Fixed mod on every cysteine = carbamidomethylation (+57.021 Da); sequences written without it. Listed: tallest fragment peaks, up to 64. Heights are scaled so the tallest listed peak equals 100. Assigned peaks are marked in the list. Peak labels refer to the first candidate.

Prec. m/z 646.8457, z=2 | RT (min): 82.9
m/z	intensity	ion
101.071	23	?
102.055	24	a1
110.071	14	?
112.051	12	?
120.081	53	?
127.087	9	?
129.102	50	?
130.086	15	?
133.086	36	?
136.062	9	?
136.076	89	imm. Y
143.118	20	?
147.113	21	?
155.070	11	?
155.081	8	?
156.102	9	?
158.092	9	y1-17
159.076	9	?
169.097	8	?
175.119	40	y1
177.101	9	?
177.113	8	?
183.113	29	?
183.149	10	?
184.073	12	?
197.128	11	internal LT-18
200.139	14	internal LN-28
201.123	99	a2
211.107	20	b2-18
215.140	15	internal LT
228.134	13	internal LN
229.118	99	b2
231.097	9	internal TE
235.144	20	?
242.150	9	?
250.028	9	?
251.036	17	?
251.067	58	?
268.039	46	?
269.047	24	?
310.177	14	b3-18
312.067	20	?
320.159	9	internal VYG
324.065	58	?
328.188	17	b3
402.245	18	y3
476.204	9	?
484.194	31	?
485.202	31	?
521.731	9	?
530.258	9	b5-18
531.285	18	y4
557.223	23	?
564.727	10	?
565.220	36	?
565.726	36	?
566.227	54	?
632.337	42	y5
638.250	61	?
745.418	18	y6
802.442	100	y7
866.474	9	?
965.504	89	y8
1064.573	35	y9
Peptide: EVVYGLTELNR 99%
Formula: C57H93N15O19 | Matched intensity: 46% | Backbone bonds with an ion: 8 of 10 | Organism: Chlorella vulgaris | Residues whose order the peaks leave open: E1-V2, L9-N10

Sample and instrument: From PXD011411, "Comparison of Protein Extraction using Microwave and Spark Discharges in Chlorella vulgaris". Source organism: Chlorella vulgaris. The sample: material: whole cells; treatment: spark discharge; extract: pellet; time: directly processed. The protease used was trypsin. Instrument = Q Exactive; fragmentation = HCD.